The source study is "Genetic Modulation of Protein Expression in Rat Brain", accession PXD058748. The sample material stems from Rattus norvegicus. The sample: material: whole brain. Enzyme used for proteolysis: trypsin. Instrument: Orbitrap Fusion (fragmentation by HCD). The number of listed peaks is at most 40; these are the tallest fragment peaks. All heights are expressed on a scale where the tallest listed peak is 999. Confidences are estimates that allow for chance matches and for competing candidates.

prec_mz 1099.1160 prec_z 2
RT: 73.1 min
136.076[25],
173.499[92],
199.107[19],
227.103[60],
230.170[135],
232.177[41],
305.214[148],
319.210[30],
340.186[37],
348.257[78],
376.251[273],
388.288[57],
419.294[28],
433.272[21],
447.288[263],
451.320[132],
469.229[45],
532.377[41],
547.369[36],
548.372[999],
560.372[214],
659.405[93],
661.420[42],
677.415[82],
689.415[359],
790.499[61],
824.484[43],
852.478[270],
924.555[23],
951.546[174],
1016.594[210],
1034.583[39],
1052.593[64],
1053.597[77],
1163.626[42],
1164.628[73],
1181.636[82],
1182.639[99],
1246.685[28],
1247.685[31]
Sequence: (tmtpro)-AALEYVTEPELEPK(tmtpro)
Chance of being right: 0.99
Modifications: a TMTpro tag on the N-terminus and a TMTpro tag on K14 | Molecular formula: C88[13C]14H163N17[15N]4O31 | Matched intensity: 89% | Backbone bonds with an ion: 12 of 13 | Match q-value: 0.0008 | Observed mass: 2196.217 Da | Residues whose order the peaks leave open: P9-E10
Annotation: 548.37 -> y2; 689.42 -> b4; 376.25 -> b1; 852.48 -> b5; 447.29 -> b2; 560.37 -> b3; 1016.59 -> y6; 951.55 -> b6; 305.21 -> cleaved tag; 451.32 -> y1; 1182.64 -> b8 13C; 659.41 -> y3-H2O; 677.42 -> y3; 1181.64 -> b8; 348.26 -> a1; 1053.60 -> b7 13C; 1052.59 -> b7; 790.50 -> y4; 227.10 -> internal EP; 469.23 -> internal EPEL; 824.48 -> a5; 661.42 -> a4; 1163.63 -> b8-H2O; 532.38 -> a3; 1034.58 -> b7-H2O; 340.19 -> internal PEL; 1247.69 -> y8 13C; 419.29 -> a2; 1246.69 -> y8; 136.08 -> imm. Y; 199.11 -> internal EP-CO